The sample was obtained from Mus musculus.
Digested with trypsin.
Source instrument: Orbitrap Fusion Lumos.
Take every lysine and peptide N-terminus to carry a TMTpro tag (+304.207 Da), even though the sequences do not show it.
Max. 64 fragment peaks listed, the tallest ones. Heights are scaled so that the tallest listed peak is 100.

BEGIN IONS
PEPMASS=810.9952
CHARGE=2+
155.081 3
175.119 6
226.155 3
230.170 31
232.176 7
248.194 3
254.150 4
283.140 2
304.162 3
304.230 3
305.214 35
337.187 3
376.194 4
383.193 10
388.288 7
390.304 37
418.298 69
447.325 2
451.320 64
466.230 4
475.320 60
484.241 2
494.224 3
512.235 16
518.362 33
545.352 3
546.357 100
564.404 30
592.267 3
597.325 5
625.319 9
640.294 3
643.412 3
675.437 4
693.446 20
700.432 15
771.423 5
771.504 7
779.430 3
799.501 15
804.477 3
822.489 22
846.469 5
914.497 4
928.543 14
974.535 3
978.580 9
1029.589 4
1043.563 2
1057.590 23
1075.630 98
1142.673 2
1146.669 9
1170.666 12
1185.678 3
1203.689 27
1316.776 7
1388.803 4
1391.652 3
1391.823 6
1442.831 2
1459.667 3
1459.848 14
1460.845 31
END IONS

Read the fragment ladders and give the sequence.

The neutral mass calculated from the precursor m/z 810.9952 and charge 2+ is 1619.976 Da.

y ladder (C-terminus first), start = water + proton (19.018):
y1 451.320: +432.302 = K(+304.21)
y2 564.404: +113.084 = L/I
y3 693.446: +129.042 = E
y4 822.489: +129.043 = E
y ion 978.580: +156.091 = a mass that would fit R, or G + V
y ion 1075.630: +97.050 = P
y ion 1146.669: +71.039 = A
y ion 1203.689: +57.020 = G
From the last y ion to the whole peptide (MH+): 417.29 = L/I with the terminal +304.21

Beginning at a proton (1.007), read the b ions from the N-terminus:
b1 418.298: +417.291 = L/I with the terminal +304.21
b2 475.320: +57.022 = G
b3 546.357: +71.037 = A
b4 643.412: +97.055 = P
b5 700.432: +57.020 = G
b6 799.501: +99.069 = V
b7 928.543: +129.042 = E
b8 1057.590: +129.047 = E
b9 1170.666: +113.076 = L/I
Remaining mass between the last b ion and MH+ - H2O: 432.31 = K(+304.21)

With a calculated mass of 1619.974 Da, IGAPGVEEIK is the matched peptide. The ladders do not distinguish L from I.

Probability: 99%
Peak identities: {"155.08": "internal PG", "254.15": "internal PGV", "283.14": "internal GAPG", "305.21": "intact tag", "383.19": "internal PGVE", "390.30": "a1", "418.30": "b1", "447.33": "a2", "451.32": "y1", "475.32": "b2", "512.24": "internal PGVEE", "518.36": "a3", "546.36": "b3", "564.40": "y2", "625.32": "internal PGVEEI", "643.41": "b4", "675.44": "y3-H2O", "693.45": "y3", "700.43": "b5", "771.50": "a6", "799.50": "b6", "804.48": "y4-H2O", "822.49": "y4", "928.54": "b7", "978.58": "y6", "1029.59": "a8", "1057.59": "b8", "1075.63": "y7", "1142.67": "a9", "1146.67": "y8", "1170.67": "b9", "1185.68": "y9-H2O", "1203.69": "y9"}